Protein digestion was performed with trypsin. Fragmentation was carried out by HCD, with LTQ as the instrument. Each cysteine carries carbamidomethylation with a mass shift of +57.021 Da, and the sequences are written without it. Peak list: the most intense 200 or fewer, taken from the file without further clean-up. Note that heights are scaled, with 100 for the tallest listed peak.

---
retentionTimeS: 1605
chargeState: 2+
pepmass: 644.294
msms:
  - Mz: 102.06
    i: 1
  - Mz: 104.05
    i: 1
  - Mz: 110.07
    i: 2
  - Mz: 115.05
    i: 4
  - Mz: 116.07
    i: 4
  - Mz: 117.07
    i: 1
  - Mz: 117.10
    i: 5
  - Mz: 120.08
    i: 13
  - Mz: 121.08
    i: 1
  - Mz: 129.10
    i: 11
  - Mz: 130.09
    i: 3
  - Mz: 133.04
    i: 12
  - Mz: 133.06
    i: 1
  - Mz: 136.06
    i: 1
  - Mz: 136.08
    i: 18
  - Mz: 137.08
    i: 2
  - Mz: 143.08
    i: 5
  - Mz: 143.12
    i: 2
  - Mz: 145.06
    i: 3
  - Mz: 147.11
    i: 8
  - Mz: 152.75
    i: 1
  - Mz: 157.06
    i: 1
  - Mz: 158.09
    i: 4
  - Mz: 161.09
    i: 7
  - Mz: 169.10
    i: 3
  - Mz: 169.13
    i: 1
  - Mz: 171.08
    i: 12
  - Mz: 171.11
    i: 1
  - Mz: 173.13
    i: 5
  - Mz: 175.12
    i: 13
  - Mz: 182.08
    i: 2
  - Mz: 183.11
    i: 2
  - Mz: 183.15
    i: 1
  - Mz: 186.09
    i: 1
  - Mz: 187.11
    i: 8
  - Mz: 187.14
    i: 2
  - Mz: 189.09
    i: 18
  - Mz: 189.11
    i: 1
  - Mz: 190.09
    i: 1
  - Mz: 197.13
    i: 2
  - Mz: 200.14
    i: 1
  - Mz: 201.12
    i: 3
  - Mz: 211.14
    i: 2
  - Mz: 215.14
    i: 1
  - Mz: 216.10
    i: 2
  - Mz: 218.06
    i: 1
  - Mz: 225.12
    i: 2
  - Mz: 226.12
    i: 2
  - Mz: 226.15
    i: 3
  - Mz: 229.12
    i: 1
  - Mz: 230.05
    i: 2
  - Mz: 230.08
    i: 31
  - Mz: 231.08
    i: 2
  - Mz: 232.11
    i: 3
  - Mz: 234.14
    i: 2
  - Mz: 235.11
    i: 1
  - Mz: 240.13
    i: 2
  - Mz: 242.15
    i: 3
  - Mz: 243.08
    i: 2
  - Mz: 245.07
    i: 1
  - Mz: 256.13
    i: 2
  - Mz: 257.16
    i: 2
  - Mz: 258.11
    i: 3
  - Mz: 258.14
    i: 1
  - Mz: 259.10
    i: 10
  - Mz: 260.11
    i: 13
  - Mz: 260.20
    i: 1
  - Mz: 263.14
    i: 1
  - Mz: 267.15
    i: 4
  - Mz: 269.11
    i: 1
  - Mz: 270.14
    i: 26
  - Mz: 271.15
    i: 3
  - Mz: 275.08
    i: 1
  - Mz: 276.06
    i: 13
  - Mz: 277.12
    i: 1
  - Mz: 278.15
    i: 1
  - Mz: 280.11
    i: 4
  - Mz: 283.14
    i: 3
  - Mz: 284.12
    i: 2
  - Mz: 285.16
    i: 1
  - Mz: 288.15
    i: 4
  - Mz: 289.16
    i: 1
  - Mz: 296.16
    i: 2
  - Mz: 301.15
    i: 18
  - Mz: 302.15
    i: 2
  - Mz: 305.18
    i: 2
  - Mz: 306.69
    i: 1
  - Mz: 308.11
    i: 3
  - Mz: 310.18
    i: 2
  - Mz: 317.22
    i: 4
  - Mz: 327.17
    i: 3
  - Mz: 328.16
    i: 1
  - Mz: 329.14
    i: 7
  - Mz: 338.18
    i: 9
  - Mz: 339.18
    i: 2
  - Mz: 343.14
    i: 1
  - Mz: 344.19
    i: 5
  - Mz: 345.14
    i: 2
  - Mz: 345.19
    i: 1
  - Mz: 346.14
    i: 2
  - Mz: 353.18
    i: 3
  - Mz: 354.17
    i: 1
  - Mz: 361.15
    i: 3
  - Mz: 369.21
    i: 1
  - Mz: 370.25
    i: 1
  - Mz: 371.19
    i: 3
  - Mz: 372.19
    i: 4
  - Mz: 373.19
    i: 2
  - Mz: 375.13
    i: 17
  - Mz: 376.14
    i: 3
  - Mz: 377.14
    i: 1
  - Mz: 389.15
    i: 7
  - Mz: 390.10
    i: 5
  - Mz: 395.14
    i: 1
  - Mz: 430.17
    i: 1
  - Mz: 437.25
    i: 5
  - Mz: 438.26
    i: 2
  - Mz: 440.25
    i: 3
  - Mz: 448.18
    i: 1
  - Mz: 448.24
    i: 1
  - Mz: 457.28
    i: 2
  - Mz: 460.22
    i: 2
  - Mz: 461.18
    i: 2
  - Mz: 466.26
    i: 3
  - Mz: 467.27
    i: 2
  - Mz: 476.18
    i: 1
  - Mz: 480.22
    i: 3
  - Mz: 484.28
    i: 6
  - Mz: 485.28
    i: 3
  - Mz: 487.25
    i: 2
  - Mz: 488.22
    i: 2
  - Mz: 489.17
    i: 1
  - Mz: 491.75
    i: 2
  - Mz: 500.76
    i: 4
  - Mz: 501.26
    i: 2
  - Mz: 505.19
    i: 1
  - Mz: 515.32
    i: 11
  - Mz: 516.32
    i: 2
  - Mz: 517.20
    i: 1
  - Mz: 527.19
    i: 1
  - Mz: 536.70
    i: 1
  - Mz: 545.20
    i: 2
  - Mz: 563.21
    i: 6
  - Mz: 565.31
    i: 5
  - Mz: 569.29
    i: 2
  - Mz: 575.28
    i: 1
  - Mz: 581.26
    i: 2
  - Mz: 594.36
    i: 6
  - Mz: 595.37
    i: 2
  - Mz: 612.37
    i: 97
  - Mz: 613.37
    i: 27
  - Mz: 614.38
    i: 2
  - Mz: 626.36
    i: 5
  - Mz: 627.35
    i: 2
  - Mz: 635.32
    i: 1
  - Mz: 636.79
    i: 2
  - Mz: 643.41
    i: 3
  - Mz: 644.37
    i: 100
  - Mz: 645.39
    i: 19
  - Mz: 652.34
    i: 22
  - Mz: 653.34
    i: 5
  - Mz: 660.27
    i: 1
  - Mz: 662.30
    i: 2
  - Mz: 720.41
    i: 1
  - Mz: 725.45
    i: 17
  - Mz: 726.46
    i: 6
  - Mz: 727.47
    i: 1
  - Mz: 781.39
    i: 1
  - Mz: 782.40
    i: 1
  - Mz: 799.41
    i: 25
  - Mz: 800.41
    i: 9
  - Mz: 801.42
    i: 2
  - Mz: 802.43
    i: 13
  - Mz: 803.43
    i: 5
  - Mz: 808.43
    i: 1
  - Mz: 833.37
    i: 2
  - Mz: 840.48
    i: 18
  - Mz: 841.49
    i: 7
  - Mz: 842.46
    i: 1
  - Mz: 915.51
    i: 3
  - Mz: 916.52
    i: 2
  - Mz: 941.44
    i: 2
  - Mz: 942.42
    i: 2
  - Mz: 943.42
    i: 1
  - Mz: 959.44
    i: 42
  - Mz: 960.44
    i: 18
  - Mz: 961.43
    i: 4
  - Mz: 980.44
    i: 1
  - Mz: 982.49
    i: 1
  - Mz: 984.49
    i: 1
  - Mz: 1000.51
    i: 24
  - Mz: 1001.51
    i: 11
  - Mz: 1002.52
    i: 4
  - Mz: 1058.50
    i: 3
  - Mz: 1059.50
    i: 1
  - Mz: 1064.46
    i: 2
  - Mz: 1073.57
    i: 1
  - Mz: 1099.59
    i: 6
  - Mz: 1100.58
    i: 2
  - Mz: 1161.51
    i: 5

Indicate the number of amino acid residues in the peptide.
Residue count: 11.

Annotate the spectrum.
[(175.12, "y1 +R"), (338.18, "y2 +Y"), (437.25, "y3 +V"), (565.31, "y4 +Q"), (652.34, "y5 +S"), (799.41, "y6 +F"), (959.44, "y7 +C"), (480.22, "y7^2+"), (1058.50, "y8 +V"), (115.05, "b2 +GG"), (230.08, "b3 +D"), (329.14, "b4 +V"), (158.09, "y1-NH3"), (781.39, "y6-H2O"), (942.42, "y7-NH3"), (301.15, "a4"), (375.13, "internal-DVC"), (395.14, "internal-CFS"), (120.08, "immonium F"), (133.04, "immonium C(cam)"), (136.08, "immonium Y"), (121.08, "immonium F iso1"), (137.08, "immonium Y iso1"), (231.08, "b3 iso1"), (302.15, "a4 iso1"), (339.18, "y2 iso1"), (376.14, "internal-DVC iso1"), (377.14, "internal-DVC iso2"), (653.34, "y5 iso1"), (782.40, "y6-H2O iso1"), (800.41, "y6 iso1"), (801.42, "y6 iso2"), (943.42, "y7-NH3 iso1"), (960.44, "y7 iso1"), (1059.50, "y8 iso1")]

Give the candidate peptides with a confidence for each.
GGDVCFSQVYR [99%]
Likely co-fragmented peptide: STVCDIPPTGLK, charge 2, m/z 644.33; its peaks: y1 147.11, b2 189.09, y2 260.20, b3 288.15, y3 317.22, y5 515.32, y6 612.37, y7 725.45, y8 840.48, y9 1000.51